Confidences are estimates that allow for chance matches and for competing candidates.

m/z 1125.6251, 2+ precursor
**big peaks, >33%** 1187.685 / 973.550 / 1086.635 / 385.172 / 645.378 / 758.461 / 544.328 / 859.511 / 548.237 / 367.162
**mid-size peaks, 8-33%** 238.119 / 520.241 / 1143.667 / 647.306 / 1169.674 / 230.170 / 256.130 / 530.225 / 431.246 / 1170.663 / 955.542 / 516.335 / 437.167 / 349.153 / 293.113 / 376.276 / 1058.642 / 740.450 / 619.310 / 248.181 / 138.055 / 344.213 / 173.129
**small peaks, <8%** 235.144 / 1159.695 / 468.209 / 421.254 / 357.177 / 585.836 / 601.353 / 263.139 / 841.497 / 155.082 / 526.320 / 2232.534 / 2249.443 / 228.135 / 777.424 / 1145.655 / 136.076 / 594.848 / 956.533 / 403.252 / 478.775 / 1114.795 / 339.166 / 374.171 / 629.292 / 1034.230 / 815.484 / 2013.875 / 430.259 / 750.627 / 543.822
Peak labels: immonium Y at 136.076 | internal PG at 155.082 | internal NL at 228.135 | cleaved tag at 230.170 | internal YV-CO at 235.144 | internal TPG-H2O at 238.119 | internal TPG at 256.130 | internal YV at 263.139 | internal EY at 293.113 | b1 at 344.213 | internal TPGT at 357.177 | internal PGTE at 385.172 | a2 at 403.252 | b2 at 431.246 | y5 at 516.335 | b3-H2O at 526.320 | b3 at 544.328 | internal PGTEY at 548.237 | b4 at 645.378 | internal PGTEYV at 647.306 | b5-H2O at 740.450 | b5 at 758.461 | b6-H2O at 841.497 | b6 at 859.511 | b7-H2O at 955.542 | b7-NH3 at 956.533 | b7 at 973.550 | a8 at 1058.642 | b8 at 1086.635 | a9 at 1159.695 | b9-H2O at 1169.674 | b9-NH3 at 1170.663 | b9 at 1187.685
Peptide candidates:
  (+229.16)-NSITLTNLTPGTEYVVSIV, 99%
Molecular formula: C98[13C]4H169N22[15N]O33 | Precursor error: -0.1 ppm | Share of listed intensity explained: 73% | Source protein: Fibronectin (FN1, P02751) | Residues: 1502-1520 | Measured neutral mass: 2249.236 Da

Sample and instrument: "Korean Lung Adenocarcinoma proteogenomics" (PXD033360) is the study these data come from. Species sampled: Homo sapiens. Sample details: material: lung tissue; clinical group: never-smoker lung adenocarcinoma without EGFR or ALK alteration; extract: tryptic peptides, high-pH reversed-phase fraction, global proteome; fraction: 4. The digestion used trypsin. Fragmentation was carried out by HCD, with Q Exactive as the instrument.